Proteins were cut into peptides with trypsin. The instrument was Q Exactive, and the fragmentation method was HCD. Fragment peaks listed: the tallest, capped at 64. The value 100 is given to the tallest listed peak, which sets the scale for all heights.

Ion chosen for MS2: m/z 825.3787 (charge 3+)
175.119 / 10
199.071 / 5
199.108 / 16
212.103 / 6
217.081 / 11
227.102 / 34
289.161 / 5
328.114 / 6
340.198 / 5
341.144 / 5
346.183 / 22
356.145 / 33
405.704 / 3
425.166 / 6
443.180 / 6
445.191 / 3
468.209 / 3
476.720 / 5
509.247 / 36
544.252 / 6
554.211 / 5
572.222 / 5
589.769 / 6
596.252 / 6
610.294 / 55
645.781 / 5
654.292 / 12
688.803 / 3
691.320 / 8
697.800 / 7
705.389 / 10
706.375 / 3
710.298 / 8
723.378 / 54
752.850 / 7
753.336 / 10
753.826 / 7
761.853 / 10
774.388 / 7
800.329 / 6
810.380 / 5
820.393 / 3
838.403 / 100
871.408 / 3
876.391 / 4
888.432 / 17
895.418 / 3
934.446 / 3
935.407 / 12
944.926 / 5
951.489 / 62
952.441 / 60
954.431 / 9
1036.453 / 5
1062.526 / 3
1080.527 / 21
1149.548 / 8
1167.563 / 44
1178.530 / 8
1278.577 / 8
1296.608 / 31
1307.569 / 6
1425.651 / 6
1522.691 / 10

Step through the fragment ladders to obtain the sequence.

The precursor has m/z 825.3787 and charge 3+, which gives a neutral mass of 2473.114 Da.

y ladder (C-terminus first), start = water + proton (19.018):
y1 175.119: +156.101 = R
y2 289.161: +114.042 = N
y3 346.183: +57.022 = G
y4 509.247: +163.064 = Y
y5 610.294: +101.047 = T
y6 723.378: +113.084 = L/I
y8 951.489: +228.111 = tentatively D + L/I, or E + V, or M + P, order unknown
y9 1080.527: +129.038 = E
y10 1167.563: +87.036 = S
y11 1296.608: +129.045 = E
y12 1425.651: +129.043 = E
y13 1522.691: +97.040 = P
The last y ion falls 951.43 short of MH+, which corresponds to residues left unassigned

From the N-terminus, the b series, with one proton (1.007) as its origin:
b ion 340.198: +339.191 = residues left unassigned
b ion 544.252: +204.054 = tentatively G + M(+15.99), order unknown
b ion 691.320: +147.068 = F
b ion 952.441: +261.121 = tentatively F + N, order unknown
b ion 1178.530: +226.089 = tentatively E + P, order unknown
b ion 1307.569: +129.039 = E

Combined: <339.191><204.054>F<261.121>PEESE<228.111>LTYGNR. These steps give only the mass of each gap. Mass does not tell L from I, so L stands for either.

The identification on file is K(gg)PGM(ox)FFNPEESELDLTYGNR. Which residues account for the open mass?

339.191 = K(gg)P (calculated 339.191)
204.054 = GM(ox) (calculated 204.057)
261.121 = FN (calculated 261.111)
228.111 = LD (calculated 228.111)
Peptide mass: 2473.122 Da (calculated).

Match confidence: 99%
Peaks accounted for: 175.119 [y1], 199.071 [int ES-H2O], 199.108 [int PE-CO], 212.103 [int NP], 217.081 [int ES], 227.102 [int PE], 289.161 [y2], 340.198 [b2], 341.144 [int NPE], 346.183 [y3], 356.145 [int PEE], 443.180 [int PEES], 445.191 [int SELD], 468.209 [b7-NH3²⁺], 476.720 [b7²⁺], 509.247 [y4], 544.252 [b4], 572.222 [int PEESE], 589.769 [b9²⁺], 596.252 [int PGM(ox)FF], 610.294 [y5], 645.781 [b10-NH3²⁺], 654.292 [b10²⁺], 688.803 [b11-H2O²⁺], 691.320 [b5], 697.800 [b11²⁺], 710.298 [int PGM(ox)FFN], 723.378 [y6], 752.850 [y13-H2O²⁺], 761.853 [y13²⁺], 774.388 [b6-CH4SO], 876.391 [b14²⁺], 888.432 [b7-CH4SO], 935.407 [b7-NH3], 951.489 [y8], 952.441 [b7], 1062.526 [y9-H2O], 1080.527 [y9], 1149.548 [y10-H2O], 1167.563 [y10], 1178.530 [b9], 1296.608 [y11], 1307.569 [b10], 1425.651 [y12], 1522.691 [y13]